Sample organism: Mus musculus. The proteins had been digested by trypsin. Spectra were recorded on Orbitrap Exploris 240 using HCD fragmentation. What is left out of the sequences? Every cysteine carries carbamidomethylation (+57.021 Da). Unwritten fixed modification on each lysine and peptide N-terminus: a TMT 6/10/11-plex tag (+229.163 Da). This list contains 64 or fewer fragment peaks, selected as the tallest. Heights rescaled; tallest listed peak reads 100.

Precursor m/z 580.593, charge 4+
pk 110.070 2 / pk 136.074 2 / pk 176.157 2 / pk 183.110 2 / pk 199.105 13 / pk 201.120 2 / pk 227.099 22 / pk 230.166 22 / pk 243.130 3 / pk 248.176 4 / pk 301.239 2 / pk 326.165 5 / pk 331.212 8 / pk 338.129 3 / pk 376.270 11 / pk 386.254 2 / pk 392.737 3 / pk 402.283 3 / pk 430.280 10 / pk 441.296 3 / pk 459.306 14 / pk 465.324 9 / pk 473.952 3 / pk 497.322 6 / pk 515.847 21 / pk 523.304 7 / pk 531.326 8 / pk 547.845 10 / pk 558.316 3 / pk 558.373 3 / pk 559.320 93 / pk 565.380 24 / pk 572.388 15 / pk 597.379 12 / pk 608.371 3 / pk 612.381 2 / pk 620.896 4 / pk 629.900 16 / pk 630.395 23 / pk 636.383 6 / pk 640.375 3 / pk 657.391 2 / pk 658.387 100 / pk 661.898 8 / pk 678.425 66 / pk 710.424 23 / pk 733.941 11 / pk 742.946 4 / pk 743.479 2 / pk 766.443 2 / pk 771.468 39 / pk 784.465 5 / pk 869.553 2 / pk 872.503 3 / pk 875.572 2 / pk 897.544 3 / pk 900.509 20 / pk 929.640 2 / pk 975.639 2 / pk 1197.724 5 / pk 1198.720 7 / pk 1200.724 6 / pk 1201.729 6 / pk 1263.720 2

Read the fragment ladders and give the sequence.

Precursor m/z 580.593 at 4+ works out to 2318.343 Da neutral mass.

With water plus a proton (19.018) as the starting point, the y ladder from the C-terminus reads:
y1 376.270: +357.252 = K(+229.16)
y2 523.304: +147.034 = M(+15.99)
y3 636.383: +113.079 = L/I
From: last y ion; to: whole peptide (MH+); difference: 1682.97 = a stretch that the mass alone does not identify

b series, read from the N-terminus, beginning at a proton (1.007):
b1 331.212: +330.205 = T with the terminal +229.16
b2 430.280: +99.068 = V
b3 559.320: +129.040 = E
b4 658.387: +99.067 = V
b5 771.468: +113.081 = L/I
b6 900.509: +129.041 = E

From b 900.509, y 636.383 and the neutral mass: 783.47 = a stretch that the mass alone does not identify

Together the steps give TVEVLE<gap 783.47>LM[Oxidation]K, with each open stretch written as its mass. Read L as L or I.

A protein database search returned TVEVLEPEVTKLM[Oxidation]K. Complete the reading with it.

783.47: PEVTK[TMT6plex], 783.469 by calculation
Whole peptide: calculated 2318.374 Da, measured 2318.343.

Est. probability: 99%
Annotated peaks: 376.270 y1 +K, 523.304 y2 +M[Oxidation], 636.383 y3 +L, 497.322 y4 2+ +K, 547.845 y5 2+ +T, 597.379 y6 2+ +V, 661.898 y7 2+ +E, 710.424 y8 2+ +P, 473.952 y8 3+, 331.212 b1 +T, 430.280 b2 +V, 559.320 b3 +E, 658.387 b4 +V, 771.468 b5 +L, 900.509 b6 +E, 459.306 y2-CH4SO, 572.388 y3-CH4SO, 929.640 y4-CH4SO, 465.324 y4-CH4SO 2+, 515.847 y5-CH4SO 2+, 565.380 y6-CH4SO 2+, 629.900 y7-CH4SO 2+, 678.425 y8-CH4SO 2+, 872.503 y11-NH3 2+, 640.375 b4-H2O, 402.283 a2, 531.326 a3, 630.395 a4, 743.479 a5, 183.110 VT-H2O internal, 199.105 EP-CO internal, 201.120 VT internal, 227.099 EP internal, 243.130 LE internal, 326.165 PEV internal, 558.373 VTK internal, 784.465 PEVTK internal, 897.544 PEVTKL internal, 230.166 whole tag